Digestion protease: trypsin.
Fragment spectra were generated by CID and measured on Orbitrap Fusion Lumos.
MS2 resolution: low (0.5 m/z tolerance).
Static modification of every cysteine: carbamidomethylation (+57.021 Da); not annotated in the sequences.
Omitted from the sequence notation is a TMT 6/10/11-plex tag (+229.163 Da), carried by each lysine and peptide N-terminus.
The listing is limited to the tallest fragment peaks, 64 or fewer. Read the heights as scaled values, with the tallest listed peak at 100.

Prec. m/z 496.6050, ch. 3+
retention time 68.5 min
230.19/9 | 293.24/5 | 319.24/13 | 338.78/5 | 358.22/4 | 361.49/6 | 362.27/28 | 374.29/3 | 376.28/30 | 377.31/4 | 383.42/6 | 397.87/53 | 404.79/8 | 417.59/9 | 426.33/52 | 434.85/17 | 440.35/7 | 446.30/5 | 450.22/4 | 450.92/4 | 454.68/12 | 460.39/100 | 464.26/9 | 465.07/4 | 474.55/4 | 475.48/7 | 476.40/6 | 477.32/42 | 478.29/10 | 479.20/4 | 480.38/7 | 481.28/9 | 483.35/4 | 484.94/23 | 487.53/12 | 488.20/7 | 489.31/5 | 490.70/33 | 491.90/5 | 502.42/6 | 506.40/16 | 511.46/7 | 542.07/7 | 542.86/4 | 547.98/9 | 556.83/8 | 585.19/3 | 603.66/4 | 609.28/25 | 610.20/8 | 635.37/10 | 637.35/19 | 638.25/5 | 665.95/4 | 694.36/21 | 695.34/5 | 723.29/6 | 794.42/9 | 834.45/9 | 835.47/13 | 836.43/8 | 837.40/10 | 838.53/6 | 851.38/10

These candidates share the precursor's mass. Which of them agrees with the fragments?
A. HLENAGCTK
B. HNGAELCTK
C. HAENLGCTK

A, namely HLENAGCTK. Matched b and y ions by option: 17 for A, 12 for B and 11 for C.

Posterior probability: 99%
Assignments: 397.87: b5++, 426.33: b6++, 477.32: y2, 490.70: precursor-H2O+++, 376.28: y1, 362.27: b4++, 609.28: b3, 694.36: y4, 637.35: y3, 506.40: b7++, 319.24: y3++, 851.38: b6, 478.29: y2 isotope, 547.98: b8-H2O++, 834.45: b6-NH3, 794.42: b5, 556.83: b8++, 610.20: b3 isotope, 440.35: y6++, 480.38: b2, 695.34: y4 isotope, 638.25: y3 isotope, 358.22: y1-H2O, 377.31: y1 isotope